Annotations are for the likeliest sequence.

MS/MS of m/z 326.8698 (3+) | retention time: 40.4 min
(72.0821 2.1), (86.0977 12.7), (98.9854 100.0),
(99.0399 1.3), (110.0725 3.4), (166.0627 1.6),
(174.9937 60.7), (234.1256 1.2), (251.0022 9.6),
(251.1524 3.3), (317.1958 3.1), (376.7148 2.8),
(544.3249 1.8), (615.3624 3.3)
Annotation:
317.1958	y3 +ARA
544.3249	y6 +GGL
615.3624	y7 +A
376.7148	y8 2+ +H
86.0977	immonium L/I
110.0725	immonium H
Potential peptides:
1. LLHAGGLARA (probable, 90%)
Mods: none; Theoretical neutral mass: 977.5770 Da; Bond coverage: 4 of 9; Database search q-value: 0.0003; From protein: Protein ELFN1 (ELFN1, P0C7U0); Residues: 18-27; Order not fixed by the main ion series: G5-L7, A8-A10

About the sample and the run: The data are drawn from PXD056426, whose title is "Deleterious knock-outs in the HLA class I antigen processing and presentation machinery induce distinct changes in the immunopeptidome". The sample comes from Homo sapiens. Which protease was used? None; the peptides were measured undigested. Mass spectrometer: Q Exactive HF. Fragmentation method: HCD.